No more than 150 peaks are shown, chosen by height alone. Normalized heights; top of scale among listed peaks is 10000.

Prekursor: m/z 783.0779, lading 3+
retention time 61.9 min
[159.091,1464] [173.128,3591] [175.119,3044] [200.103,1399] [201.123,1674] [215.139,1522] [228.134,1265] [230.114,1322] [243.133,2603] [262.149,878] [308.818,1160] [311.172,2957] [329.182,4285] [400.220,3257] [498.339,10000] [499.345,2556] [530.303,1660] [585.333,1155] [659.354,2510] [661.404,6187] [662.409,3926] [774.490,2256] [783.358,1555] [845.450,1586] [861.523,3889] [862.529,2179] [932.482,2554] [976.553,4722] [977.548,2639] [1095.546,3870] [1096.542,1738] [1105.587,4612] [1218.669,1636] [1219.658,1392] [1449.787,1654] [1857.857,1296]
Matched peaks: 175.119 is y1, 498.339 is y4, 661.404 is y5, 774.490 is y6, 861.523 is y7, 976.553 is y8, 1105.587 is y9, 1218.669 is y10, 201.123 is b2, 329.182 is b3, 400.220 is b4, 311.172 is b3-H2O, 173.128 is a2, 200.103 is QA internal, 215.139 is LE-CO internal, 228.134 is GVA internal, 243.133 is LE internal, 499.345 is y4 isotope, 662.409 is y5 isotope, 862.529 is y7 isotope, 977.548 is y8 isotope
Best hit: SIQALEGVAMELEDSLYPLLR, 99%
Chemical formula: C104H171N25O34S
Calculated monoisotopic mass: 2346.2141 Da
Precursor mass error: -0.9 ppm
Share of listed intensity explained: 73%
Bonds covered: 11 of 20
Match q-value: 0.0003
Observed mass: 2346.212 Da
Order not fixed by the main ion series: S1-I2, L5-E11, P18-L20

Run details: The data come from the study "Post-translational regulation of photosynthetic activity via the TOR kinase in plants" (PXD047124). In terms of species, the sample is from Nicotiana benthamiana. The study asks how TOR kinase regulates the chloroplast ppGpp synthase RSH3. Proteomic runs in Nicotiana benthamiana leaves test proximity labelling of proteins by TurboID-LST8 against a TurboID-YFP control (with or without co-expressed RSH3-GFP, 30 min or 2 h biotin). They also map phosphosites on immunoprecipitated RSH3 N-terminal region-GFP after TOR inhibition with AZD-8055 or a mock control. The sample: material: leaf; treatment: biotin labelling; time: 30 min; extract: streptavidin enrichment of biotinylated proteins. Proteins were cut into peptides with trypsin. Fragmentation: HCD; instrument: Q Exactive.